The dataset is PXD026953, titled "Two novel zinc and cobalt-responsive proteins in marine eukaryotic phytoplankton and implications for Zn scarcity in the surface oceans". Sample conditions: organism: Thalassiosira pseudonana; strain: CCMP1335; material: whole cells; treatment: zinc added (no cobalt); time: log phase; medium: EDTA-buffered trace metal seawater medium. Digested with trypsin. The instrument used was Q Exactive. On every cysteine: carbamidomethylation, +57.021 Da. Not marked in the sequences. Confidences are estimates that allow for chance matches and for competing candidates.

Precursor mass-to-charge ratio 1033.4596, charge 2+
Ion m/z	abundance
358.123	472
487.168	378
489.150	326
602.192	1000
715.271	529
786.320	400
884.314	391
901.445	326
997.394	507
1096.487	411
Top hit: (+42.01)-ADEEDIAALVIDNGSGM(+15.99)CK
Chance of being right: 0.90
Chemical formula: C83H136N22O35S2; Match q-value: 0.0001; Observed mass: 2064.905 Da
Assigned peaks:
b3 358.123
b4 487.168
b5 602.192
b6 715.271
b7 786.320
y8 884.314
y9 997.394
y10 1096.487